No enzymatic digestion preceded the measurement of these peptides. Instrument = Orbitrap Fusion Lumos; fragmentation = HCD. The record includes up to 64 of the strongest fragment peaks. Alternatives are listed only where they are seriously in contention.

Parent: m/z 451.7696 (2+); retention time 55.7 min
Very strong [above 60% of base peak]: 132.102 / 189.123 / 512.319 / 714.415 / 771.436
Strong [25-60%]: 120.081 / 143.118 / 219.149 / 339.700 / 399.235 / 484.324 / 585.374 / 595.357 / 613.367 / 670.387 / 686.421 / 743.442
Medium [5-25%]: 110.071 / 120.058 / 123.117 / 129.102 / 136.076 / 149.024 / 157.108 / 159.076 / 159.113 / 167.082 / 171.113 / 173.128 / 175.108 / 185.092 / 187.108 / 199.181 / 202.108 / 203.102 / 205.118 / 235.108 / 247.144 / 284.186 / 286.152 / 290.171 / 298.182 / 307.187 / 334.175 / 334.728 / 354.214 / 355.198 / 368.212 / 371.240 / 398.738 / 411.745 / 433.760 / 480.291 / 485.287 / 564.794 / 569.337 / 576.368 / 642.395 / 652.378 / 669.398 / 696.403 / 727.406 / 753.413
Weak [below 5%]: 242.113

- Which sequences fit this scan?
  RELITTGL, probability 0.99

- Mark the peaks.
  132.10 y1
159.08 int. TG
171.11 y2-H2O
175.11 int. TT-CO
185.09 int. TT-H2O
189.12 y2
203.10 int. TT
286.15 b2
290.17 y3
298.18 b5-H2O++
307.19 b5++
371.24 a3
399.24 b3
484.32 a4
512.32 b4
585.37 a5
595.36 b5-H2O
613.37 b5
686.42 a6
696.40 b6-H2O
714.42 b6
743.44 a7
771.44 b7

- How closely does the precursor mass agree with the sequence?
  The computed m/z is 451.7689; the error is therefore +1.5 ppm.

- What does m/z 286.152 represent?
  For m/z 286.152, the assignment is b2: the first 2 residues (RE), charge 1+.

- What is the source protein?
  Reelin (RELN, P78509), residues 249 to 256.